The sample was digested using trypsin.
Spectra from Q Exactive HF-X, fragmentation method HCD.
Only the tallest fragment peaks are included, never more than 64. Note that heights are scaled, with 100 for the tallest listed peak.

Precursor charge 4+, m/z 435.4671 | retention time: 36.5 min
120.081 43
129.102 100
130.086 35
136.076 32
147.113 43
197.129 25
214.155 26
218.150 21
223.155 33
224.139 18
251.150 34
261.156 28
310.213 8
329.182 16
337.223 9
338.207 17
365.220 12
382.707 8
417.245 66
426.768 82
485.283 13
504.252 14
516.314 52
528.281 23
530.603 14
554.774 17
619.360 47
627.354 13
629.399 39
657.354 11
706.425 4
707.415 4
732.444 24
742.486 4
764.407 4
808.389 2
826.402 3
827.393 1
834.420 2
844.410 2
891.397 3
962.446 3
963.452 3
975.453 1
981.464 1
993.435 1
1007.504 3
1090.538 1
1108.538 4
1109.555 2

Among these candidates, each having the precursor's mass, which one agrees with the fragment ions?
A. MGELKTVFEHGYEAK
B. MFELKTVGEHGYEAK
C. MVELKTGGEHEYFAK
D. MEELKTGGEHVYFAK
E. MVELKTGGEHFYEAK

MEELKTGGEHVYFAK, candidate D. Matched b and y ions stand at 2 for A, 3 for B, 4 for C, 12 for D and 2 for E.

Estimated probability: 99%
Peak identities: 147.11 = y1, 218.15 = y2, 365.22 = y3, 528.28 = y4, 627.35 = y5, 764.41 = y6, 382.71 = y6^2, 1007.50 = y9, 504.25 = y9^2, 1108.54 = y10, 554.77 = y10^2, 975.45 = b9, 129.10 = y1-H2O, 130.09 = y1-NH3, 1090.54 = y10-H2O, 120.08 = Imm-F, 136.08 = Imm-Y
Probably co-isolated: QLIVGVNK [z=2] - 261.16 = y2, 417.25 = y4, 516.31 = y5, 629.40 = y6, 742.49 = y7